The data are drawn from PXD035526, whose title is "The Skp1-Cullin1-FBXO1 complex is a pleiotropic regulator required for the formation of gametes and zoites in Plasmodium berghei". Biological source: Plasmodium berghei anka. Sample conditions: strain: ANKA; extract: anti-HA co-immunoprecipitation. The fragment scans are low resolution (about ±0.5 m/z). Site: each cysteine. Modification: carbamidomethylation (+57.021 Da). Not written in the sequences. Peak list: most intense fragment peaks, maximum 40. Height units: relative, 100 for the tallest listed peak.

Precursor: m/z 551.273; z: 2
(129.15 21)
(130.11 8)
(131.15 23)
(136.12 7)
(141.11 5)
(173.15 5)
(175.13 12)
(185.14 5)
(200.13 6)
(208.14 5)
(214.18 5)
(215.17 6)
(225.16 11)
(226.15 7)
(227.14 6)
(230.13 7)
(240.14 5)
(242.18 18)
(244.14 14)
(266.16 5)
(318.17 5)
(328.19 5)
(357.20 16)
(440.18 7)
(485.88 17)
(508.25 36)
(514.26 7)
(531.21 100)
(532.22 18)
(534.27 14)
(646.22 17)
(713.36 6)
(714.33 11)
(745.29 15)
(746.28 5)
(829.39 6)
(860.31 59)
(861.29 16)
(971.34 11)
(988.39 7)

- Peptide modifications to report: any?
  Modifications to report: none.

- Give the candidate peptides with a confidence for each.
  IQDVDPVCR
Est. probability: 0.99

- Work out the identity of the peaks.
  175.13 is y1; 214.18 is a2; 225.16 is b2-NH3; 242.18 is b2; 266.16 is y4++; 318.17 is y2-NH3; 357.20 is b3; 485.88 is y8-H2O++; 514.26 is y4-NH3; 531.21 is y4; 532.22 is y4 iso1; 646.22 is y5; 745.29 is y6; 746.28 is y6 iso1; 860.31 is y7; 861.29 is y7 iso1; 971.34 is y8-NH3; 988.39 is y8

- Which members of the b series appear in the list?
  b2 and b3.

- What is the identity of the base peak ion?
  The peak at m/z 531.21 is assigned to y4, which represents the last 4 residues (PVCR), charge 1+.

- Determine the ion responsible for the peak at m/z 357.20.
  m/z 357.20 corresponds to b3, i.e. the first 3 residues (IQD), charge 1+.

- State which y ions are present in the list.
  y1, y4, y5, y6, y7 and y8.